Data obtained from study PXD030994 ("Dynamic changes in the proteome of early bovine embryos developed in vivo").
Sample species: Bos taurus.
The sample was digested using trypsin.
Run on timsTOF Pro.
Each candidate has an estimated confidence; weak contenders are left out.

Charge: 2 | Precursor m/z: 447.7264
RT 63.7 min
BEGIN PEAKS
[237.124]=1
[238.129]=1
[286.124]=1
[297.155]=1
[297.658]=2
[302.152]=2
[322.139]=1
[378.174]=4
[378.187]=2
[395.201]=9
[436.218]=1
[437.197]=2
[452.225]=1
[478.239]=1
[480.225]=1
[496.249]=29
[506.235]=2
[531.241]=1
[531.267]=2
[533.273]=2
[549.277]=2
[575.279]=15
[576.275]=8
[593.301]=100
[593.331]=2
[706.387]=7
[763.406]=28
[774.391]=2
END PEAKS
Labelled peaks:
- y5^2+, 297.16
- b3, 302.15
- internal-TYG, 322.14
- y3-NH3, 378.17
- y3, 395.20
- y4-H2O, 478.24
- y4, 496.25
- y5-NH3, 576.28
- y5, 593.30
- y6, 706.39
- y7, 763.41
Proposed peptides: {"MGLPTYGR": 0.99}
Mods: none; Formula: C39H63N11O11S; Measured neutral mass: 893.438 Da